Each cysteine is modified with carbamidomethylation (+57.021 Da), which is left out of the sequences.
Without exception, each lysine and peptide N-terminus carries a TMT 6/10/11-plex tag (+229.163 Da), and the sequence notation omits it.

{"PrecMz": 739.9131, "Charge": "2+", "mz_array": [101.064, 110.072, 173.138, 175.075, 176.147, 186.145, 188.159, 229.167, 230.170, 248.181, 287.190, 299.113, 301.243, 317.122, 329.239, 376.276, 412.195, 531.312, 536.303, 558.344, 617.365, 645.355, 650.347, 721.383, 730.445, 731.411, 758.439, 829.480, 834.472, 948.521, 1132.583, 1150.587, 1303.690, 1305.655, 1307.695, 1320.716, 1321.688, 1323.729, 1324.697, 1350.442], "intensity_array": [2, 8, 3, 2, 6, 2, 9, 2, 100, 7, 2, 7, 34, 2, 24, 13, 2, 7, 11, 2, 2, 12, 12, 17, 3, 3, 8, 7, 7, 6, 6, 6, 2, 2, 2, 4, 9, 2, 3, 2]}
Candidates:
#1 VW(+15.99)NLANCK, strong
Modified residues: oxidation on W2 | Intensity explained: 76% | Protein match: Small ribosomal subunit protein RACK1 (RACK1, P63244) | Residues: 176-183 | Organism: Homo sapiens | Neutral mass: 1477.812 Da | Residues whose order the peaks leave open: none
Marked peaks:
230.170	tag ion
301.243	a1
317.122	int. W(+15.99)N
329.239	b1
376.276	y1
531.312	b2
536.303	y2
617.365	a3
645.355	b3
650.347	y3
721.383	y4
730.445	a4
758.439	b4
829.480	b5
834.472	y5
948.521	y6
1150.587	y7

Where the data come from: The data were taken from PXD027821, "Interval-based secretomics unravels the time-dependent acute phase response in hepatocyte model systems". Organism(s): Homo sapiens. Conditions of this sample: material: secretome (cell culture supernatant). Enzymatic digestion was performed using trypsin. MS instrument: Q Exactive.